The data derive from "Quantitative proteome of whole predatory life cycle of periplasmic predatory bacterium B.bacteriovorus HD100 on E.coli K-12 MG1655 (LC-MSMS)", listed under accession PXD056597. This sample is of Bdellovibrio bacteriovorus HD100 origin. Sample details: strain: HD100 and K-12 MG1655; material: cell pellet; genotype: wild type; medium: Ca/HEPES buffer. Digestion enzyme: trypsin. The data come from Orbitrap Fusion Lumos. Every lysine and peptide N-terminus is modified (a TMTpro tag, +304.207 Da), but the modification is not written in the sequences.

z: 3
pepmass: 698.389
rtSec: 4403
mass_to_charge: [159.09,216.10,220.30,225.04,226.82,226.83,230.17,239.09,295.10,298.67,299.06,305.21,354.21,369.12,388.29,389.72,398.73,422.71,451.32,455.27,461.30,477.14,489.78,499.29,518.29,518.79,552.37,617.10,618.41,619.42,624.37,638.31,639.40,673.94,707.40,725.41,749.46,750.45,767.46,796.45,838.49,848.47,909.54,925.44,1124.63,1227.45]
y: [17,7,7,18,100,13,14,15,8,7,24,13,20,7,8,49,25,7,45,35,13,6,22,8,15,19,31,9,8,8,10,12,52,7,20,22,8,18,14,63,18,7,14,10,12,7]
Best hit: GVYTALSGAMAQSTK
Match probability: 99%
Other candidates: none close
Calculated mass: 2092.1484 Da | Bond coverage: 11 of 14 | Measured neutral mass: 2092.145 Da
Interpreted peaks: 451.32 = y1 | 552.37 = y2 | 639.40 = y3 | 767.46 = y4 | 838.49 = y5 | 461.30 = b2 | 624.37 = b3 | 725.41 = b4 | 796.45 = b5 | 909.54 = b6 | 1124.63 = b9 | 707.40 = b4-H2O | 216.10 = internal SGA | 305.21 = whole tag